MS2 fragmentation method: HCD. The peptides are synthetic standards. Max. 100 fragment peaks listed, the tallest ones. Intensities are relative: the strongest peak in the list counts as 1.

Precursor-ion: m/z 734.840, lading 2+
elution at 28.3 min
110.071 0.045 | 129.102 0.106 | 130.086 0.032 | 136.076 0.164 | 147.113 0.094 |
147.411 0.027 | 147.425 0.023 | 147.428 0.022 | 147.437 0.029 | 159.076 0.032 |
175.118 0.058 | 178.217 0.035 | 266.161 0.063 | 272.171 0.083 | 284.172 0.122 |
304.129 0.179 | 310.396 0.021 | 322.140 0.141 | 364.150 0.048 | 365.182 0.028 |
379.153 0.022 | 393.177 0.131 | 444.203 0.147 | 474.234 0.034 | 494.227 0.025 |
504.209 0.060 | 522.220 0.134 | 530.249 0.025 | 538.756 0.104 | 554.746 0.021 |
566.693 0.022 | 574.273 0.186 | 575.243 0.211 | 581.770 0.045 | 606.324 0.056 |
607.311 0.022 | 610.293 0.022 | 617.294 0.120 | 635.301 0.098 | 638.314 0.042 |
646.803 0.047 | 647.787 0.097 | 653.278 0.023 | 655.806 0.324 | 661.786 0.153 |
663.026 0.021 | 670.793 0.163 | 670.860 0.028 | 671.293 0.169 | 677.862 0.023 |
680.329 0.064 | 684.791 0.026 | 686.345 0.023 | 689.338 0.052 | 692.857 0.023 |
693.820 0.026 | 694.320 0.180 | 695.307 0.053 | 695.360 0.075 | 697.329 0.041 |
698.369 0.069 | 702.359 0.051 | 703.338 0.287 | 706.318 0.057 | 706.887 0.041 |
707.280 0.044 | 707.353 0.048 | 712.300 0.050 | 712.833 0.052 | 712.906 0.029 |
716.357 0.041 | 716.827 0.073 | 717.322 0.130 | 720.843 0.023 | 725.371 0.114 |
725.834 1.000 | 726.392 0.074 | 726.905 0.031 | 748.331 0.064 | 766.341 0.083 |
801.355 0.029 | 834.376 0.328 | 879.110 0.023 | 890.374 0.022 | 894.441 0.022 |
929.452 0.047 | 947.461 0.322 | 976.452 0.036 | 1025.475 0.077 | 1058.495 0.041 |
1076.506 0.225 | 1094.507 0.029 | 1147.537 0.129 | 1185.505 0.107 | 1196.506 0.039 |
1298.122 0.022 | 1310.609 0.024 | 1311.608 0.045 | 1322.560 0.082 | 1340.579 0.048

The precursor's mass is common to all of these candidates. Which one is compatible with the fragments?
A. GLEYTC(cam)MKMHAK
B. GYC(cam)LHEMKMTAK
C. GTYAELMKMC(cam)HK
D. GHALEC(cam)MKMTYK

Chosen: C (GTYAELMKMC(cam)HK).

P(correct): 0.99
Annotated peaks: H immonium at 110.071, y1-H2O at 129.102, y1-NH3 at 130.086, Y immonium at 136.076, y1 at 147.113, b2 at 159.076, y2-H2O at 266.161, y2 at 284.172, b3-H2O at 304.129, b3 at 322.140, internal-YAE at 364.150, a4 at 365.182, b4 at 393.177, y3 at 444.203, y7++ at 474.234, a5 at 494.227, b5-H2O at 504.209, b5 at 522.220, y8++ at 538.756, y9++ at 574.273, y4 at 575.243, a6 at 607.311, b6-H2O at 617.294, b6 at 635.301, y10-H2O++ at 646.803, b11-NH3++ at 653.278, y10++ at 655.806, b11++ at 661.786, y11-H2O++ at 697.329, y5 at 703.338, precursor-H2O++ at 725.834, b7-H2O at 748.331, b7 at 766.341, y6 at 834.376, b8 at 894.441, y7 at 947.461, b9 at 1025.475, y8-H2O at 1058.495, y8 at 1076.506, y9 at 1147.537, b10 at 1185.505, y10 at 1310.609, b11 at 1322.560